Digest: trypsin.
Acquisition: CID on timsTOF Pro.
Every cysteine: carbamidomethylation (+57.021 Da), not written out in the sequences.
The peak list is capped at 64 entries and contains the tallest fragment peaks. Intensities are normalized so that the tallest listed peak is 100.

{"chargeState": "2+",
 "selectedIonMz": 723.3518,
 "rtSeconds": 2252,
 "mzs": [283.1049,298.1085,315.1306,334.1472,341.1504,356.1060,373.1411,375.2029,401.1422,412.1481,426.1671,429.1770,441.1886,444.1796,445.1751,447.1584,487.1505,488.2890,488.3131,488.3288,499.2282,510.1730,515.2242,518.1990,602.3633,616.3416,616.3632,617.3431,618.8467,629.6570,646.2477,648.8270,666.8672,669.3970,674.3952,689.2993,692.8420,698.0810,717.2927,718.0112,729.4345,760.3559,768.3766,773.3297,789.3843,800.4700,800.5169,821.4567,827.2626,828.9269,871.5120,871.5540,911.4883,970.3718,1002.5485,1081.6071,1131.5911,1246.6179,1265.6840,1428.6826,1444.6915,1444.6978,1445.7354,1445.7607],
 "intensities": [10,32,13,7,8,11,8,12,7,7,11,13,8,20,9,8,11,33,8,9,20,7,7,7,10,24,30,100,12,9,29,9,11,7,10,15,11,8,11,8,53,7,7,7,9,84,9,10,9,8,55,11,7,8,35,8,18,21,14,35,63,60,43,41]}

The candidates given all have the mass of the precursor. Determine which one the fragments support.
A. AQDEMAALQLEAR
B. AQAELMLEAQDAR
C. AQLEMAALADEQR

Answer: A

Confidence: 99%
Fragment assignments:
* 375.2029 = y3
* 488.2890 = y4
* 616.3416 = y5
* 729.4345 = y6
* 800.4700 = y7
* 871.5120 = y8
* 1002.5485 = y9
* 1131.5911 = y10
* 1246.6179 = y11
* 315.1306 = b3
* 444.1796 = b4
* 646.2477 = b6
* 717.2927 = b7
* 298.1085 = b3-NH3
* 426.1671 = b4-H2O
* 689.2993 = a7
* 373.1411 = QDE internal
* 447.1584 = DEMA internal